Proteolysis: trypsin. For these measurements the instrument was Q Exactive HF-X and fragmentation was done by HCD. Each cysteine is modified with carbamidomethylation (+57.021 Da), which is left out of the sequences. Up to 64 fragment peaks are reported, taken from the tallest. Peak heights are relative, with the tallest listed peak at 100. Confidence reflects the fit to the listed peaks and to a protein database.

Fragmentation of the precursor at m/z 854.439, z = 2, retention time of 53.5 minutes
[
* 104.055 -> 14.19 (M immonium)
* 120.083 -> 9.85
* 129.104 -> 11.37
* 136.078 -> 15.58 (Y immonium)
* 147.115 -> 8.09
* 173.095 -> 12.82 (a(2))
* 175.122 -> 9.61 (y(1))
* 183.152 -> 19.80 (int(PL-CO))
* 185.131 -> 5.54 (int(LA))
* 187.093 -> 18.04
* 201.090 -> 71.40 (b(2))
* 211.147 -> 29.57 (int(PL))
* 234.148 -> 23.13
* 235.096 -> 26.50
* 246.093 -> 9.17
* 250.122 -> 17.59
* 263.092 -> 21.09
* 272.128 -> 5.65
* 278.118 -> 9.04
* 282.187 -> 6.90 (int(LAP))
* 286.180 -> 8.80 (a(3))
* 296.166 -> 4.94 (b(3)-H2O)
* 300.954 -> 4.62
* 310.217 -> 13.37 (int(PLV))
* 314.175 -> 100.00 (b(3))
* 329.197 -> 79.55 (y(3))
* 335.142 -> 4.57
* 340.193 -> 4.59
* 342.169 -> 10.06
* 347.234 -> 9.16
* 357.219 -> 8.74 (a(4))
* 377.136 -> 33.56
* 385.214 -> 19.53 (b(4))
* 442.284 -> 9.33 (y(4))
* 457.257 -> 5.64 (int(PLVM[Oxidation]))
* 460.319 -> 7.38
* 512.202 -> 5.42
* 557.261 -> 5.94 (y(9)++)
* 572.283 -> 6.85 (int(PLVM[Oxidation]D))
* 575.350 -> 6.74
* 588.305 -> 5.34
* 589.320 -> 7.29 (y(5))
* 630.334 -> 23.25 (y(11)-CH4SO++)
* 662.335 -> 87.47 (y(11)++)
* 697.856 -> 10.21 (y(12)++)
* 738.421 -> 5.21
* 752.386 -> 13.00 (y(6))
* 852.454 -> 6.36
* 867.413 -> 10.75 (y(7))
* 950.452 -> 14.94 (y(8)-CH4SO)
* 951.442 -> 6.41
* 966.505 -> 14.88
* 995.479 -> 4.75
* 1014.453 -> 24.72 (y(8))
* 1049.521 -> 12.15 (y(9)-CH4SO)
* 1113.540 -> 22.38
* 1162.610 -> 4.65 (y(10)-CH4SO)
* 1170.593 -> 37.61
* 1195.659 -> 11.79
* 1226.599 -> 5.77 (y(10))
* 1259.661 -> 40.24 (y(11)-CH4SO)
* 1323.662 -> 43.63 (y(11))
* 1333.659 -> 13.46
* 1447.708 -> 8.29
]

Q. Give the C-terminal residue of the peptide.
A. R, arginine.

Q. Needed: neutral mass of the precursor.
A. Neutral mass = 2 × (m/z − 1.00728) = 1706.863 Da.

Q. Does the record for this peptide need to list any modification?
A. Yes, report oxidation on M8 and oxidation on M11.

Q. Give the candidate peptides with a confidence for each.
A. AELAPLVM[Oxidation]DYM[Oxidation]IPGR, probability 99%

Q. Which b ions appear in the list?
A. b2, b3 and b4.

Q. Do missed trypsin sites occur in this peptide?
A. None were missed.

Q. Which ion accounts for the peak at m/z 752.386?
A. The identity of the m/z 752.386 peak is y(6): the last 6 residues (YMIPGR), charge 1+.